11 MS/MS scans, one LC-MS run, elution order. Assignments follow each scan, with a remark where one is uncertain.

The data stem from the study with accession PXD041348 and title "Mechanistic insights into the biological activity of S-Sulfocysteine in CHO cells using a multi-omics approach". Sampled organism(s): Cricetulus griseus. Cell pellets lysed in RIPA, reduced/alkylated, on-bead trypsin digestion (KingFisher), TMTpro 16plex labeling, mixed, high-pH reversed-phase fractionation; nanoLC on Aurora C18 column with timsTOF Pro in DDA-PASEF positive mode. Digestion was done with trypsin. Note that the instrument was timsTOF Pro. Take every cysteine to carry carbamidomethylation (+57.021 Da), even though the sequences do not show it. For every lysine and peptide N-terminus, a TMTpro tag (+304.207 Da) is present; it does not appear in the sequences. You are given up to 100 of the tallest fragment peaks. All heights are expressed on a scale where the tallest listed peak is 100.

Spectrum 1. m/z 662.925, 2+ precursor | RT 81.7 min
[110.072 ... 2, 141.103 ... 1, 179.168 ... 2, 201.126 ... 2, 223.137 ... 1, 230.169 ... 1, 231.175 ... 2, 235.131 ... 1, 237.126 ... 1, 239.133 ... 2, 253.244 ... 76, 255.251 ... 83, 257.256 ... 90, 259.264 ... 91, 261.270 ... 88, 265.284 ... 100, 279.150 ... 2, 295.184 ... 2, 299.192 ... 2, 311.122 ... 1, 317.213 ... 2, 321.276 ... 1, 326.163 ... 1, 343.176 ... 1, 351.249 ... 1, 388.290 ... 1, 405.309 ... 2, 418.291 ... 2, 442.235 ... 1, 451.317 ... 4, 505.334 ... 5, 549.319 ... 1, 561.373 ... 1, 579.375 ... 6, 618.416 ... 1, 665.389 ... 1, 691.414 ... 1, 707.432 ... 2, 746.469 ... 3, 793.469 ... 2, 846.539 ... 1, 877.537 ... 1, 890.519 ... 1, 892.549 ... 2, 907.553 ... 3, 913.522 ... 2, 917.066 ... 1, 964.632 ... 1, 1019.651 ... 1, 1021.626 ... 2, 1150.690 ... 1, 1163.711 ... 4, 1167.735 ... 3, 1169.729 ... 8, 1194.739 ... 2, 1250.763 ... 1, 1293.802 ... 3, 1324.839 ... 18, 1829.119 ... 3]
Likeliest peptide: LSIQGAK
Conf.: low
Measured neutral mass: 1323.835 Da
Annotation:
1324.84  p
579.38  y3
505.33  b2
451.32  y1
907.55  y6
746.47  b4
707.43  y4
418.29  b1
890.52  y6-NH3
618.42  b3

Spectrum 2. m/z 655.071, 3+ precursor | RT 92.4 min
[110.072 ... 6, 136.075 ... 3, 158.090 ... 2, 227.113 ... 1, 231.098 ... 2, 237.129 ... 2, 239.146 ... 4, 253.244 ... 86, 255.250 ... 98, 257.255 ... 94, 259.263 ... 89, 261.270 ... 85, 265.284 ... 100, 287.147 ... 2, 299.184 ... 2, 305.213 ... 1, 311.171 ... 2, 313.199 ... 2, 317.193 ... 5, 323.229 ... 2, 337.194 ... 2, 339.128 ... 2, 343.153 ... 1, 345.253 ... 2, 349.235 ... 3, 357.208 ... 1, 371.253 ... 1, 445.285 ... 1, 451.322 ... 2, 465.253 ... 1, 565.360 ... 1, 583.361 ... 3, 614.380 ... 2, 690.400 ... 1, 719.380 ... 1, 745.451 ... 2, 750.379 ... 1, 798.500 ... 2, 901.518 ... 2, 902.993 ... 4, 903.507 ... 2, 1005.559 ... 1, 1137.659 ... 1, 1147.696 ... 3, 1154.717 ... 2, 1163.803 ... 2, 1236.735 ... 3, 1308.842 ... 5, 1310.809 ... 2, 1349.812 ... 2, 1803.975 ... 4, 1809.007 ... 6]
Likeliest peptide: KNWQAIYK
Conf.: low
Other candidates: KAVEELAYK, very low
Measured neutral mass: 1962.191 Da
Annotation (first sequence):
583.36  b4^2
1236.74  b5
136.08  immonium Y
1147.70  b4-H2O
451.32  y1
299.18  y2-NH3^2
1349.81  b6
614.38  y2
798.50  y4
305.21  cleaved tag

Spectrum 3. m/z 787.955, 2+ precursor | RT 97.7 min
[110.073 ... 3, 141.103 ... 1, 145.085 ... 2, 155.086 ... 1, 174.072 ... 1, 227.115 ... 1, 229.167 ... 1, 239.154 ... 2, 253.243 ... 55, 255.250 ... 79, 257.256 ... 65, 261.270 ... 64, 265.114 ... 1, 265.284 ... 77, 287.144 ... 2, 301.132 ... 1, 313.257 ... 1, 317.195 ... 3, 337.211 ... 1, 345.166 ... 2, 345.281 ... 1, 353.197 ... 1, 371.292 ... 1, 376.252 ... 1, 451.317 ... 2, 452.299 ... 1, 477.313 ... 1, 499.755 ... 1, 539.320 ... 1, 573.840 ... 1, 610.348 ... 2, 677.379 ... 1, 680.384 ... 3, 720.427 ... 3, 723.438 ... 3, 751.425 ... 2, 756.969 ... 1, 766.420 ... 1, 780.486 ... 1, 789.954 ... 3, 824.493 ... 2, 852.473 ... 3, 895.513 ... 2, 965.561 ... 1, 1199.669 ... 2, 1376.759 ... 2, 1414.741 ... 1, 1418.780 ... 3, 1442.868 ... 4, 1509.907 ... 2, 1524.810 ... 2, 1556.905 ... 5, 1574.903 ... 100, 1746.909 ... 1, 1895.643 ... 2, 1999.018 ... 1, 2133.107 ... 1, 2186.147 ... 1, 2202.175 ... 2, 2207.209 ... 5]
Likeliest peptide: FSALTANKD
Conf.: moderate
Measured neutral mass: 1573.895 Da
Annotation:
1574.90  p
723.44  b4
852.47  y5
680.38  y3
824.49  b5
895.51  b6
610.35  b3
751.43  y4
965.56  y6
539.32  b2

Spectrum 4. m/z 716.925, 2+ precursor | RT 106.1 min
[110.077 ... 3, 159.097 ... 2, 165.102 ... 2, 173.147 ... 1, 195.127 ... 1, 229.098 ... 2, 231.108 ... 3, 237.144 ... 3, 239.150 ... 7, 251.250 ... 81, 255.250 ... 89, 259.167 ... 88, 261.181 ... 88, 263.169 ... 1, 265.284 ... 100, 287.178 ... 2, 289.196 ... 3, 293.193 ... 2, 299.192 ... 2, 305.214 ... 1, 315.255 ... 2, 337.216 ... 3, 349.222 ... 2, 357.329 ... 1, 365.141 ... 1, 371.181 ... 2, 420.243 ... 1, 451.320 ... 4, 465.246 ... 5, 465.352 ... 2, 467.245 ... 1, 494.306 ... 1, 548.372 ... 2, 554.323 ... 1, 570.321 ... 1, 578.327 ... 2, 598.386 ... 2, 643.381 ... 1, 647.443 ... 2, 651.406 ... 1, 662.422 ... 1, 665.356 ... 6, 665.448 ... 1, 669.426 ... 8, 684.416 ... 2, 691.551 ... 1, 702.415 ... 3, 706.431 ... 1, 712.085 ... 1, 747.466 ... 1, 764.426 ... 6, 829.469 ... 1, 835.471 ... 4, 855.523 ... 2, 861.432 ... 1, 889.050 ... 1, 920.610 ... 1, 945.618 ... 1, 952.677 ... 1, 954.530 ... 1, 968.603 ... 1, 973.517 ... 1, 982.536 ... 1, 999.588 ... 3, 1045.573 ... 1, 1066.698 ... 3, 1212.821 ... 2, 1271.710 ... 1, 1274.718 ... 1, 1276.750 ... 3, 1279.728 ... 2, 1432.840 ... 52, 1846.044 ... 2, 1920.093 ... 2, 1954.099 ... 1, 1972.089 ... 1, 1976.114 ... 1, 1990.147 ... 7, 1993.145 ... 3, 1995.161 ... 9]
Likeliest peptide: CLSVAFK
Conf.: moderate
Measured neutral mass: 1431.835 Da
Annotation:
1432.84  p
669.43  y3
665.36  b3
764.43  b4
465.25  b1
451.32  y1
835.47  b5
855.52  y5
578.33  b2
598.39  y2
305.21  cleaved tag
968.60  y6
982.54  b6

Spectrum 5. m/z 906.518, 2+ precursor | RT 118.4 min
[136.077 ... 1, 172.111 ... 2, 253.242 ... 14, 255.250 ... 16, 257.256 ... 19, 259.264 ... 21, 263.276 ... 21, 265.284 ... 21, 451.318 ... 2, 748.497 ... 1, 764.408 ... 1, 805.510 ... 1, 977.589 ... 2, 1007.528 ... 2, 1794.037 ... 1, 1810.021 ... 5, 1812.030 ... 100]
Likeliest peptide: WLCAATGPSIK
Conf.: high
Formula: C70[13C]14H136N16[15N]4O21S | Measured neutral mass: 1811.021 Da
Annotation:
1812.03  p
1007.53  b6
451.32  y1
977.59  y7
805.51  y5
764.41  b3
748.50  y4

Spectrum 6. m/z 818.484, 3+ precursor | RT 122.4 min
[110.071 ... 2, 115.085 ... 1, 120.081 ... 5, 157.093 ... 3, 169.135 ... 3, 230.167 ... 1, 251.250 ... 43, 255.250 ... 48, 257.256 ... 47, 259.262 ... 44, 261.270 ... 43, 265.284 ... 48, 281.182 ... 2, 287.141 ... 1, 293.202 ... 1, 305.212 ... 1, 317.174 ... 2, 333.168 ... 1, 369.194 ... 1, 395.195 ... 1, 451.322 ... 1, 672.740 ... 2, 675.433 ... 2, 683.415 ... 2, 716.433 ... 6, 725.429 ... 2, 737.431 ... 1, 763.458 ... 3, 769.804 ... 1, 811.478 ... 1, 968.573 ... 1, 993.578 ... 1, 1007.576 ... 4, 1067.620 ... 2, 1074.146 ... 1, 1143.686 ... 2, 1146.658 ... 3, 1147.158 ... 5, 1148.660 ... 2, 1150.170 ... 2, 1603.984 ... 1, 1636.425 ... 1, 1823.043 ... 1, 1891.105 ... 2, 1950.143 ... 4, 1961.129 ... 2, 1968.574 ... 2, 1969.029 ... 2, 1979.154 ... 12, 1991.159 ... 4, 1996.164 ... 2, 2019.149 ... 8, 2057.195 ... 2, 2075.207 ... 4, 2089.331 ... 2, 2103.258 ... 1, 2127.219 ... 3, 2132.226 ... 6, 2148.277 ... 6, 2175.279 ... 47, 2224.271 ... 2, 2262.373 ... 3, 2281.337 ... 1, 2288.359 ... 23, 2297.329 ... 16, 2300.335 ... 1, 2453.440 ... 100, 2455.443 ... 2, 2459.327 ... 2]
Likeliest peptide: no reliable match
Measured neutral mass: 2452.430 Da

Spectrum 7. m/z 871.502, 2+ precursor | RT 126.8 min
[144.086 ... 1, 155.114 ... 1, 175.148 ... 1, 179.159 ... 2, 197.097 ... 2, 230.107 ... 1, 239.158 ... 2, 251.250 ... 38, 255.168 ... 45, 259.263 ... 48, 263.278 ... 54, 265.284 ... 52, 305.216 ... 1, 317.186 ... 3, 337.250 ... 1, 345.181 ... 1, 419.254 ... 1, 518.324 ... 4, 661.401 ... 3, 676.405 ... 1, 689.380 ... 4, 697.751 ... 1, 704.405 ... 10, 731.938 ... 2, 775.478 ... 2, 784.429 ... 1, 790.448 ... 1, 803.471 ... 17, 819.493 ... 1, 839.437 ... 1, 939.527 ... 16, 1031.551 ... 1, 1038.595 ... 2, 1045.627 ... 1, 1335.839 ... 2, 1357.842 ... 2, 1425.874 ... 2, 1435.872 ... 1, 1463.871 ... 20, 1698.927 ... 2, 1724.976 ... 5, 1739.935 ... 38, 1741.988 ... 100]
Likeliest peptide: NVWVPMKPY
Conf.: high
Formula: C71[13C]14H130N14[15N]4O18S | Measured neutral mass: 1740.989 Da
Annotation:
1741.99  p
1463.87  b7
803.47  b4
939.53  y5
704.41  b3
518.32  b2
1038.60  y6
775.48  a4
676.41  a3
419.25  b1
1435.87  a7
305.22  cleaved tag

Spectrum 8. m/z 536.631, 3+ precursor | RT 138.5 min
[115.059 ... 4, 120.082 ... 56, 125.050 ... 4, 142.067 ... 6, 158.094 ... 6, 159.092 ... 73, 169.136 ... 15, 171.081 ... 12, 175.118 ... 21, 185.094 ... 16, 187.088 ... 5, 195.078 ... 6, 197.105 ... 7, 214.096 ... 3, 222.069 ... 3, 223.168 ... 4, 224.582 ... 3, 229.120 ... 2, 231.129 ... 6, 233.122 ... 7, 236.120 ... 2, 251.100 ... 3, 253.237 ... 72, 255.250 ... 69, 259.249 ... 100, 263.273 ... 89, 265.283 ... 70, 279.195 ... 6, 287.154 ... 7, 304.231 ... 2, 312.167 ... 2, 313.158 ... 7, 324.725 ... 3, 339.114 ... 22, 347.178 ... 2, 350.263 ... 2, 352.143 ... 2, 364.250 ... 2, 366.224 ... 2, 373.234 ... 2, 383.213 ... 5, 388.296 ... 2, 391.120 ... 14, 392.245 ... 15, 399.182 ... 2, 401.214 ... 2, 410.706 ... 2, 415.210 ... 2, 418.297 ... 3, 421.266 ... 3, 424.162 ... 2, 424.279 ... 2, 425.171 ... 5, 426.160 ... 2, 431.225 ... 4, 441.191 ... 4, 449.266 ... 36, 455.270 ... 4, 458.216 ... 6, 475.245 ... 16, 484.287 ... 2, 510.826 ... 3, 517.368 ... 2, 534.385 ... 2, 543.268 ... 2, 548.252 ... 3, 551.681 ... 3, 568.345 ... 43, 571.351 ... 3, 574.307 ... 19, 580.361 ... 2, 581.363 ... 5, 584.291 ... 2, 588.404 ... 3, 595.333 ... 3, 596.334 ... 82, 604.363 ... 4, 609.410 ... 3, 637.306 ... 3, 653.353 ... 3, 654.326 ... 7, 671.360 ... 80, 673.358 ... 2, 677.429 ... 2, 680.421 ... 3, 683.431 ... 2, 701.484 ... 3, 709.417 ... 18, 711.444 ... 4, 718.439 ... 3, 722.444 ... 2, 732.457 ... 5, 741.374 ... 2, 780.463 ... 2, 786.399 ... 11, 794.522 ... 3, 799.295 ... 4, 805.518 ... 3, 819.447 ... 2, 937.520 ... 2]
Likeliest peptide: SGFLLDPVWNR
Conf.: very high
Formula: C69[13C]7H115N17[15N]2O19 | Measured neutral mass: 1606.871 Da
Annotation:
596.33  b3
671.36  y5
159.09  immonium W
120.08  immonium F
568.35  a3
449.27  b2
175.12  y1
574.31  y4
709.42  b4
392.25  b1
458.22  y3-NH3
158.09  y1-NH3
937.52  b6
364.25  a1

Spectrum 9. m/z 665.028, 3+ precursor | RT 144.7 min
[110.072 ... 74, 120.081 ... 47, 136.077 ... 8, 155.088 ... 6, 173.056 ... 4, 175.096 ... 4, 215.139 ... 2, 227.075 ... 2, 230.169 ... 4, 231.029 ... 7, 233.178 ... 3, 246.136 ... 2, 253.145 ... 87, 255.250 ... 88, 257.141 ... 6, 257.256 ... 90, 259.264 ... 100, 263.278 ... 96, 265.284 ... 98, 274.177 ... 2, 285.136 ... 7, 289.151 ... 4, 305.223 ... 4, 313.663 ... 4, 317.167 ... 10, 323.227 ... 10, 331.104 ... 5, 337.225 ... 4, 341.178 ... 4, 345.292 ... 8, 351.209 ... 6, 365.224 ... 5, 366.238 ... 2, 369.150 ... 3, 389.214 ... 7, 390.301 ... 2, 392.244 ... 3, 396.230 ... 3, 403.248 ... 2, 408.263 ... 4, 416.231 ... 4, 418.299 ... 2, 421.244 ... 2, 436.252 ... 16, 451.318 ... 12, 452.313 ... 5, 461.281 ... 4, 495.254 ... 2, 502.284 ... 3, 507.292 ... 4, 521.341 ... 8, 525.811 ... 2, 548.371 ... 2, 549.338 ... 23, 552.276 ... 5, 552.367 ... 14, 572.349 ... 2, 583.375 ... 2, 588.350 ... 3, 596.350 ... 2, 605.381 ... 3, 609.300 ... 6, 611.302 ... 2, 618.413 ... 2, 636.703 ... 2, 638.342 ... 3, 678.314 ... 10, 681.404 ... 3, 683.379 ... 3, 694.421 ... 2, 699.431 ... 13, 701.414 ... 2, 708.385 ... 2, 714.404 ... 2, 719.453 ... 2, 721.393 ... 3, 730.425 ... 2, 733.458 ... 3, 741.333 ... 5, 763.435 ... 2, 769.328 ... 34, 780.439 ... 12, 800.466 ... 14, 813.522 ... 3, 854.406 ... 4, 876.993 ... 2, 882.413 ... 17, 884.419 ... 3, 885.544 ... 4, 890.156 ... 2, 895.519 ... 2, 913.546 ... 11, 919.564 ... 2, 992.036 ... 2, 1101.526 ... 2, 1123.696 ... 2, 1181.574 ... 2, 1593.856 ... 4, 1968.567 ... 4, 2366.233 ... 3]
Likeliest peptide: SCGCILGELFTK
Conf.: high
Formula: C75[13C]14H147N17[15N]4O25S2 | Measured neutral mass: 1992.062 Da
Annotation:
120.08  immonium F
769.33  b4
882.41  b5
552.37  y2
699.43  y3
451.32  y1
609.30  b3
741.33  a4
552.28  b2
392.24  b1
721.39  y10^2
1181.57  b8

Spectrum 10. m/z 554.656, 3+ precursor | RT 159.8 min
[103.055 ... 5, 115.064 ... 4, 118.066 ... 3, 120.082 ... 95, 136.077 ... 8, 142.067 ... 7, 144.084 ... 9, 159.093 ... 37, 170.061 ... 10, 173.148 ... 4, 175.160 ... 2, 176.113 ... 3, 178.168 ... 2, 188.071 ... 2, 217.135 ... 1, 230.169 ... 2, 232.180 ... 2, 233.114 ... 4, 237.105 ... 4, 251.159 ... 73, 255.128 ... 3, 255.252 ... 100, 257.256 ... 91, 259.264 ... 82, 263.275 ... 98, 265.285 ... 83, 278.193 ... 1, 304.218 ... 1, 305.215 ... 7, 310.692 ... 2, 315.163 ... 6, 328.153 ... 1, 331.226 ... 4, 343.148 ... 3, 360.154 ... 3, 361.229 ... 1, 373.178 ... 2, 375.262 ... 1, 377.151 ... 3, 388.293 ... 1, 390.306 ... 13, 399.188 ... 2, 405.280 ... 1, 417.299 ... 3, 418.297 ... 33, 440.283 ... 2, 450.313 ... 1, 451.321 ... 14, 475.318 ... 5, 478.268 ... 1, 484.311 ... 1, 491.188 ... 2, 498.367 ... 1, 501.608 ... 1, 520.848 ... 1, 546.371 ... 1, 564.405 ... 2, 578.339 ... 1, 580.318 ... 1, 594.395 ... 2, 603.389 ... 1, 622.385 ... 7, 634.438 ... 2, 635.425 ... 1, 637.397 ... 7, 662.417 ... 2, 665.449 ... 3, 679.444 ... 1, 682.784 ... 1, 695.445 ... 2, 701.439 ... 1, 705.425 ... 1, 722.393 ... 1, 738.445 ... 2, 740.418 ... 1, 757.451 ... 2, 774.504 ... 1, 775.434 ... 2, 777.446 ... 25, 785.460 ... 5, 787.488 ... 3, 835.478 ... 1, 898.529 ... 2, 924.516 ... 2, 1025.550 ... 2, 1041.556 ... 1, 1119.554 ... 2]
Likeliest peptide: LPFDFTWK
Conf.: moderate
Measured neutral mass: 1660.946 Da
Annotation:
120.08  immonium F
159.09  immonium W
418.30  b1
777.45  b4
451.32  y1
390.31  a1
305.22  cleaved tag
637.40  y2
360.15  int PFD
924.52  b5
310.69  y2-NH3^2
1025.55  b6
662.42  b3
738.45  y3

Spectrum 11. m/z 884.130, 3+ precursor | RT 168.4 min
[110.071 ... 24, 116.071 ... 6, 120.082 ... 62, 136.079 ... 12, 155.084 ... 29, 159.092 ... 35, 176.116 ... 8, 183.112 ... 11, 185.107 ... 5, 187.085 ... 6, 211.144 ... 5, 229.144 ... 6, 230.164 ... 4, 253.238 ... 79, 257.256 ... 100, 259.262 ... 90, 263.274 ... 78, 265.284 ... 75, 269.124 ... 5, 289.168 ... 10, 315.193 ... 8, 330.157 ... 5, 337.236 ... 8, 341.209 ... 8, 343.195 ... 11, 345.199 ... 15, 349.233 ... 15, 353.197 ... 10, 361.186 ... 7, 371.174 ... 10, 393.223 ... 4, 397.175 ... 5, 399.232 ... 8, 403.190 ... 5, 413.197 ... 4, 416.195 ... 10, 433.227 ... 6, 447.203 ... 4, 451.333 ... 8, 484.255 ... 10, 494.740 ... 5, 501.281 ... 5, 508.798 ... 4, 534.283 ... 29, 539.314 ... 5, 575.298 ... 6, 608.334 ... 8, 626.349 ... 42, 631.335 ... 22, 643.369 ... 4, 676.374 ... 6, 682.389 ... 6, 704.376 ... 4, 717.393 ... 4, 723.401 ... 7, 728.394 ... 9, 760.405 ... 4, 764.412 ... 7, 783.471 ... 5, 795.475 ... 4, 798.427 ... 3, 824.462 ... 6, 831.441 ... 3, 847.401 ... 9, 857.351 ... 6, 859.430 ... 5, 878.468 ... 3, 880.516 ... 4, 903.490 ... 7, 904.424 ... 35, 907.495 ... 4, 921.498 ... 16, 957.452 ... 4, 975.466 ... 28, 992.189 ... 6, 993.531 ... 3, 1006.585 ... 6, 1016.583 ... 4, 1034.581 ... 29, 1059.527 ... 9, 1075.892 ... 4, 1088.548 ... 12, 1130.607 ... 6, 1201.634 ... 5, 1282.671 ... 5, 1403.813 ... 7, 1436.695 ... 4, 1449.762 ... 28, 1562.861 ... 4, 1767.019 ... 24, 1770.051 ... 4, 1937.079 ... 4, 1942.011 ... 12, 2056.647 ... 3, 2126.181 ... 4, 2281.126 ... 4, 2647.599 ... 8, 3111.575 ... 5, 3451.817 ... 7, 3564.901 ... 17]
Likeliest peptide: SFSPPTLPGNFLIAGSWANDVR
Conf.: high
Formula: C116[13C]7H185N29[15N]2O34 | Measured neutral mass: 2649.368 Da
Annotation:
120.08  immonium F
626.35  b3
904.42  y8
159.09  immonium W
1034.58  b7
975.47  y9
1449.76  b11
921.50  b6
1088.55  y10
416.20  int PGNF
847.40  y7
608.33  b3-H2O
723.40  b4
903.49  b6-H2O
1006.59  a7
1201.63  y11
269.12  int PGN
539.31  b2
1016.58  b7-H2O
957.45  y9-H2O
1562.86  b12
878.47  p-NH3^3